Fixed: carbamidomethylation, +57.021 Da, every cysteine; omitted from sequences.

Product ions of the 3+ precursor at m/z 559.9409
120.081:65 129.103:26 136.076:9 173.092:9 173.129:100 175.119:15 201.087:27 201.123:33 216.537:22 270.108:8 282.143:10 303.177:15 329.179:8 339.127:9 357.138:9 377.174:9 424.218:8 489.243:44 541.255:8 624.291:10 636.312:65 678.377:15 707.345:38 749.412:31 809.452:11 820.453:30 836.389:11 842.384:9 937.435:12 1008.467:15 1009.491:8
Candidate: SIPDGSIATEAFGEQR
Est. probability: 0.99
Theoretical neutral mass: 1676.8006 Da; Observed mass: 1676.801 Da; Termini: one end was not made by the enzyme; Order not shown by the fragments: S1-I2, P3-I7, G13-E14
Labelled peaks: Imm-F (120.081); int AT (173.092); a2 (173.129); y1 (175.119); int EA (201.087); b2 (201.123); int PDG (270.108); y2 (303.177); int GSIA (329.179); int PDGS (357.138); y4 (489.243); y5 (636.312); y6 (707.345); y7 (836.389); y8 (937.435); y9 (1008.467)

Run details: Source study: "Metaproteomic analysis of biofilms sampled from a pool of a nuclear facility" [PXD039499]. Sample details: organism: biofilm bacterial community (Sphingomonas, Caulobacter, Acidovorax); material: biofilm scraped from pool wall; setting: storage pool for radioactive materials in a nuclear facility. Proteolytic enzyme: trypsin. Instrument for these spectra: Q Exactive HF.